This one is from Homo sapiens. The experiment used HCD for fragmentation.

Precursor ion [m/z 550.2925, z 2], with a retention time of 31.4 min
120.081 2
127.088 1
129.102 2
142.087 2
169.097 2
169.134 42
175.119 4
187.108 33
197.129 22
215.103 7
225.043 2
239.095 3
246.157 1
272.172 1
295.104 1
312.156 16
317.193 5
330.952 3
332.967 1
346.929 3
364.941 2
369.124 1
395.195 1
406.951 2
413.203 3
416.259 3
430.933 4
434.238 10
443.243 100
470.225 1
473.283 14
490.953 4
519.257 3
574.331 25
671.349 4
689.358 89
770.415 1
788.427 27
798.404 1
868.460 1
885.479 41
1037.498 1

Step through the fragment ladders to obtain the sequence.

The neutral mass calculated from the precursor m/z 550.2925 and charge 2+ is 1098.570 Da.

The y series is read from the C-terminus and starts from water plus a proton (19.018):
y1 175.119: +156.101 = R
y2 246.157: +71.038 = A
y3 317.193: +71.036 = A
y4 416.259: +99.066 = V
y5 473.283: +57.024 = G
y6 574.331: +101.048 = T
y7 689.358: +115.027 = D
y8 788.427: +99.069 = V
y9 885.479: +97.052 = P
Delta (MH+ - last y): 214.10 = a gap that could be D + V

b ladder, starting at 1.007 for a proton, read from the N-terminus:
b2 215.103: +214.096 = a gap that could be D + V
b3 312.156: +97.053 = P

From these steps alone: <gap 214.096>PVDTGVAAR.

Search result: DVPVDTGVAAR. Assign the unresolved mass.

- DV: calculated 214.095, observed 214.096
Whole peptide: calculated 1098.567 Da, measured 1098.570.

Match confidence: 99%
Fragment annotation:
mz,ion
175.119,y1
246.157,y2
317.193,y3
416.259,y4
473.283,y5
574.331,y6
689.358,y7
788.427,y8
885.479,y9
443.243,y9 2+
215.103,b2
312.156,b3
671.349,y7-H2O
770.415,y8-H2O
868.460,y9-NH3
434.238,y9-H2O 2+
187.108,a2
169.134,VP-CO internal
197.129,VP internal
413.203,PVDT internal
470.225,PVDTG internal